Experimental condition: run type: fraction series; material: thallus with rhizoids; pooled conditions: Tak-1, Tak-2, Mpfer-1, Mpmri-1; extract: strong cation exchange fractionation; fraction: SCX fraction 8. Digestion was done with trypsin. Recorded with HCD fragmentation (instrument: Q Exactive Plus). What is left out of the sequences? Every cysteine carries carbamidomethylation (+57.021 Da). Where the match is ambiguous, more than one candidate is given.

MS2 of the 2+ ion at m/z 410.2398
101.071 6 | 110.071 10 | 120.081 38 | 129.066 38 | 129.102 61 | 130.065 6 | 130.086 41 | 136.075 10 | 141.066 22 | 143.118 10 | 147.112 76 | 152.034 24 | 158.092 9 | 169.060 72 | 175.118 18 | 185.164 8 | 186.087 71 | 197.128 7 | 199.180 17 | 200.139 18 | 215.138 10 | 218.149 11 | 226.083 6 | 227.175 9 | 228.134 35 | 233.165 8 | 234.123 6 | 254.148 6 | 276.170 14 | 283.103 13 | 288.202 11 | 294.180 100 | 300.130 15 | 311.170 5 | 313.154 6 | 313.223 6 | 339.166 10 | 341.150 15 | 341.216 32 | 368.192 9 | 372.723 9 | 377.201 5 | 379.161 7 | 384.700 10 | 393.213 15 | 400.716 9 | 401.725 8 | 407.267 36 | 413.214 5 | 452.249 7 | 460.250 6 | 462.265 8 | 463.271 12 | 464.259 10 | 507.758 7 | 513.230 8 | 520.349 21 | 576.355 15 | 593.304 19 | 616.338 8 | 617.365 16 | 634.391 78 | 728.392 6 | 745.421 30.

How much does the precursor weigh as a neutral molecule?
818.465 Da, the result of (m/z minus 1.00728) times 2.

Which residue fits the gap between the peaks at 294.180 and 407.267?
Taking the difference yields 113.087, in agreement with leucine or isoleucine (L/I), residue mass 113.084.

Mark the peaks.
mz,ion
147.112,y1
294.180,y2
407.267,y3
520.349,y4
634.391,y5
186.087,b2
300.130,b3
413.214,b4
129.102,y1-H2O
130.086,y1-NH3
276.170,y2-H2O
617.365,y5-NH3
745.421,y6-NH3
169.060,b2-NH3
283.103,b3-NH3
158.092,a2
401.725,parent-NH3^2
199.180,int. LL-CO
200.139,int. NL-CO
227.175,int. LL
228.134,int. NL
341.216,int. NLL
101.071,imm. Q
120.081,imm. F

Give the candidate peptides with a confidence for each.
1. GQNLLFK 99%

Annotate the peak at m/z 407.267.
Peak at m/z 407.267, assigned y3: the last 3 residues (LFK), charge 1+.